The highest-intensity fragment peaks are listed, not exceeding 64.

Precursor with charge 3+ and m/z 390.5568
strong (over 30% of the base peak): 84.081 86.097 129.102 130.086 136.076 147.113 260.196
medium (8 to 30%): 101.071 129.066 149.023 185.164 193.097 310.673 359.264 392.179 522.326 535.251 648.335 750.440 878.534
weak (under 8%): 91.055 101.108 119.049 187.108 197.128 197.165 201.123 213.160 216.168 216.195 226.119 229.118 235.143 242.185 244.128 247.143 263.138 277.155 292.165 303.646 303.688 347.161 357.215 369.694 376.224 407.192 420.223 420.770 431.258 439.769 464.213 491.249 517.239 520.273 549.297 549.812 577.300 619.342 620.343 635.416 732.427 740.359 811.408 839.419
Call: AGYKDLYVLK (almost certain)
Mods: none | Error: -0.5 ppm | Intensity explained: 85% | Cleavages seen: 9 of 9 | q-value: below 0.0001 | Protein: Rhodanese-like domain-containing protein (IGS65_005215, A0AAX1JZH3) | Protein positions: 106-115 | Taxon: Streptococcus mutans
Marked peaks: [(84.081, "imm(K-NH3)"), (86.097, "imm(L/I)"), (101.071, "a(2)"), (101.108, "imm(K)"), (129.066, "b(2)"), (129.102, "y(1)-H2O"), (130.086, "y(1)-NH3"), (136.076, "imm(Y)"), (147.113, "y(1)"), (185.164, "internal VL-CO"), (201.123, "internal DL-CO"), (213.160, "internal VL"), (229.118, "internal DL"), (235.143, "internal YV-CO"), (242.185, "y(2)-H2O"), (244.128, "internal KD"), (260.196, "y(2)"), (263.138, "internal YV"), (277.155, "internal LY"), (292.165, "internal YK"), (357.215, "internal KDL"), (359.264, "y(3)"), (376.224, "internal LYV"), (392.179, "internal DLY"), (407.192, "internal YKD"), (420.223, "b(4)"), (431.258, "y(7)-NH3++"), (439.769, "y(7)++"), (464.213, "internal GYKD"), (491.249, "internal DLYV"), (517.239, "b(5)-H2O"), (520.273, "internal YKDL"), (522.326, "y(4)"), (535.251, "b(5)"), (549.812, "y(9)++"), (620.343, "a(6)"), (635.416, "y(5)"), (648.335, "b(6)"), (732.427, "y(6)-H2O"), (750.440, "y(6)"), (878.534, "y(7)")]

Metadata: The sample derives from Streptococcus mutans serotype C. Digested with trypsin. The instrument was Q Exactive HF.